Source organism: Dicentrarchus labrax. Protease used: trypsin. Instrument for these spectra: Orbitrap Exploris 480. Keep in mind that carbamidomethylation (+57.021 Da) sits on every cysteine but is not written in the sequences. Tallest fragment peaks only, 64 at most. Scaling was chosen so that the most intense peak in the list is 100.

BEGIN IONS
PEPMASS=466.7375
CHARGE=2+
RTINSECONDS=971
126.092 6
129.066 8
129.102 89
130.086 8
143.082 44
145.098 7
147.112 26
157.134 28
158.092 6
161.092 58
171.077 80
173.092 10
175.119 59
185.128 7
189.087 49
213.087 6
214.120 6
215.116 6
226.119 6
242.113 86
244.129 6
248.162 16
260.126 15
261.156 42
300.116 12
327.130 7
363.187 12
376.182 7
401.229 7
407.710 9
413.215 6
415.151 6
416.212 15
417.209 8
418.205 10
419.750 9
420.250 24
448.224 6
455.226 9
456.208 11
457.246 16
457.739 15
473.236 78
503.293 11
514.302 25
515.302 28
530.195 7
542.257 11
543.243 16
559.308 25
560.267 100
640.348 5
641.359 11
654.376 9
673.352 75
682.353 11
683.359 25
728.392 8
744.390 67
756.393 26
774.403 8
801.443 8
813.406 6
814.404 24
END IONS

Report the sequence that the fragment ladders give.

The precursor, m/z 466.7375 with charge state 2+, has neutral mass 931.460 Da.

Starting from water plus a proton (19.018), the y series reads from the C-terminus:
y1 147.112: +128.094 = K
y2 261.156: +114.044 = N
y3 376.182: +115.026 = D
y4 473.236: +97.054 = P
y5 560.267: +87.031 = S
y6 673.352: +113.085 = L/I
y7 744.390: +71.038 = A
Step from the final y ion to the whole peptide (MH+): 188.08 = possibly G + M, or S + T (order not shown)

Reading from the N-terminal end, the b series starts at a proton (1.007):
b2 189.087: +188.080 = possibly G + M, or S + T (order not shown)
b3 260.126: +71.039 = A

That gives <gap 188.080>ALSPDNK; these steps do not settle the rest. I and L are not distinguished.

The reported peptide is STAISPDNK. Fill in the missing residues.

ST weighs 188.080, for the gap of 188.080.
Its calculated mass is 931.461 Da, and the precursor gives 931.460.

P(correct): 0.99
Matched peaks:
147.112  y1
261.156  y2
376.182  y3
473.236  y4
560.267  y5
673.352  y6
744.390  y7
189.087  b2
260.126  b3
129.102  y1-H2O
130.086  y1-NH3
244.129  y2-NH3
455.226  y4-H2O
456.208  y4-NH3
542.257  y5-H2O
543.243  y5-NH3
171.077  b2-H2O
242.113  b3-H2O
161.092  a2
145.098  internal TA-CO
157.134  internal AI-CO
173.092  internal TA
185.128  internal AI
213.087  internal PD
327.130  internal PDN